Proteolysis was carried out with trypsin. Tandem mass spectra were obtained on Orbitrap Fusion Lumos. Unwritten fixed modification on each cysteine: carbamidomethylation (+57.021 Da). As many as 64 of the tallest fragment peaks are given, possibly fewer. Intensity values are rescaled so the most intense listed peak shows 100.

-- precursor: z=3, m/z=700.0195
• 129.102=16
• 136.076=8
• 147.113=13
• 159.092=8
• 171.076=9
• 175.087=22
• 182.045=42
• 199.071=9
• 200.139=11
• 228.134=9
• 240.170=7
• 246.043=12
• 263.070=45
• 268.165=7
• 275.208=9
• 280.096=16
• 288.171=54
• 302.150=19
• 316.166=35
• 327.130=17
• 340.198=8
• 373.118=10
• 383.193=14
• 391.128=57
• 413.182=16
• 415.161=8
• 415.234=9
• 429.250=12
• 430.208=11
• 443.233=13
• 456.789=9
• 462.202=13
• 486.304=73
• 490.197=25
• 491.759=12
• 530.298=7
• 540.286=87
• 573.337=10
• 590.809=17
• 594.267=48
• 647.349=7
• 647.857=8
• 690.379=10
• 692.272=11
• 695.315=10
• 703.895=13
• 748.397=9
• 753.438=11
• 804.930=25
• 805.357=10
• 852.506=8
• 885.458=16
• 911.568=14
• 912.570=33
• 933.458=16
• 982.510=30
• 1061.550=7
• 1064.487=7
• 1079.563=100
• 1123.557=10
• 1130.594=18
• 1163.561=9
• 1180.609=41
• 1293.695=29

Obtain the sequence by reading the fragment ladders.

With a charge of 3+, the precursor at m/z 700.0195 amounts to 2097.037 Da as a neutral molecule.

y series from the C-terminal end, starting value H2O + H+ (19.018):
y1 147.113: +128.095 = K
y2 275.208: +128.095 = K
y4 486.304: +211.096 = a gap, perhaps N + P
y6 748.397: +262.093 = a gap, perhaps D + F, or M + M
y7 885.458: +137.061 = H
y8 982.510: +97.052 = P
y9 1079.563: +97.053 = P
y10 1180.609: +101.046 = T
y11 1293.695: +113.086 = L/I
MH+ exceeds the last y ion by 804.35, corresponding to an unassigned stretch

Here is the b series, read from the N-terminus and starting from a proton (1.007):
b2 263.070: +262.063 = a gap, perhaps D + M(+15.99), or M + M
b3 391.128: +128.058 = Q
b4 490.197: +99.069 = V
b? 692.272: +202.075 = a gap, perhaps A + M, or D + S
b? 805.357: +113.085 = L/I

These singly charged ions give only part of the sequence: [262.063]QV[202.075]LLTPPH[262.093][211.096]KK. L stands for leucine or isoleucine, which have the same mass.

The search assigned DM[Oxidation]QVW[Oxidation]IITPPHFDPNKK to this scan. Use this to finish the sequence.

262.063 = DM[Oxidation] (calculated 262.062)
202.075 = W[Oxidation] (calculated 202.074)
262.093 = FD (calculated 262.095)
211.096 = PN (calculated 211.096)
Its calculated mass is 2097.035 Da, and the precursor gives 2097.037.

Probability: 0.90
Assigned peaks: y9 (1079.563), y9^2+ (540.286), y4 (486.304), b3 (391.128), internal-W[Oxidation]I-CO (288.171), internal-PPHFD (594.267), b2 (263.070), y10 (1180.609), internal-W[Oxidation]I (316.166), y8 (982.510), y11 (1293.695), y13^2+ (804.930), b4 (490.197), internal-VW[Oxidation] (302.150), y10^2+ (590.809), b3-CH4SO (327.130), y1-H2O (129.102), y7 (885.458), a4 (462.202), y7^2+ (443.233), y12^2+ (703.895), y1 (147.113), y8^2+ (491.759), internal-W[Oxidation]II (429.250), b5 (692.272), internal-QVW[Oxidation] (430.208), internal-QV-CO (200.139), b3-H2O (373.118), b6 (805.357), internal-QV (228.134), y6 (748.397), b2-CH4SO (199.071), internal-VW[Oxidation]I (415.234), y2 (275.208), imm. W (159.092), internal-PNK (340.198), y9-H2O (1061.550), internal-W[Oxidation]IIT (530.298), y11^2+ (647.349)